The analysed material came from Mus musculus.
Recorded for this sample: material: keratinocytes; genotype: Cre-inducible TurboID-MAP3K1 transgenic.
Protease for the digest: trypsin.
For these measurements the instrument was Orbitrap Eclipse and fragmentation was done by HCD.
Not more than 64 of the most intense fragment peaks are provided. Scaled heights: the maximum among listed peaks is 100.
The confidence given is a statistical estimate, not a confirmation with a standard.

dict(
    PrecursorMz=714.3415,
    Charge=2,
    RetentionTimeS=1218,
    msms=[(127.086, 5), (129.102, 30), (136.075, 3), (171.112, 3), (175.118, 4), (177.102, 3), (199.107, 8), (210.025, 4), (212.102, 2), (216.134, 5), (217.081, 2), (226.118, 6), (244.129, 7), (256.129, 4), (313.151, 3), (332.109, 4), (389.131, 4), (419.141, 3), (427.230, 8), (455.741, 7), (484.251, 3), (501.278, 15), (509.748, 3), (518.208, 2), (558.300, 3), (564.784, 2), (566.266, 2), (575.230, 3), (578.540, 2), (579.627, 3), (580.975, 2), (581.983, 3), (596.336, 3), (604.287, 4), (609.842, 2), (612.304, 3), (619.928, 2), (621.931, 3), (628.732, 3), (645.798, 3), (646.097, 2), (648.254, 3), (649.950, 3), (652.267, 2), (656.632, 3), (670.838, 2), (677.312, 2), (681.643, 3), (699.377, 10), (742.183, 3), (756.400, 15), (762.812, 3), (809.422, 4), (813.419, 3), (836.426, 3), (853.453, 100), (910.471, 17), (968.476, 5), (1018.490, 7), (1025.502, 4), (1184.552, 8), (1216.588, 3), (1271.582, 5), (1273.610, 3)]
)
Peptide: (+57.02)-VSSEDPGPTPQTR (strong)
Molecular formula: C58H94N18O24 | Calculated monoisotopic mass: 1426.6688 Da | Intensity explained: 64% | Bond coverage: 8 of 12 | Measured neutral mass: 1426.668 Da | Order taken from the database: S3-E4, P8-T9, P10-T12
Peak identities:
175.12 → y1
501.28 → y4
699.38 → y6
756.40 → y7
853.45 → y8
427.23 → y8^2
968.48 → y9
1184.55 → y11
1271.58 → y12
244.13 → b2
575.23 → b5
484.25 → y4-NH3
836.43 → y8-NH3
226.12 → b2-H2O
313.15 → b3-H2O
129.10 → a1
216.13 → a2
171.11 → internal-PT-CO
199.11 → internal-PT
217.08 → internal-SE
256.13 → internal-GPT
332.11 → internal-SED
419.14 → internal-SSED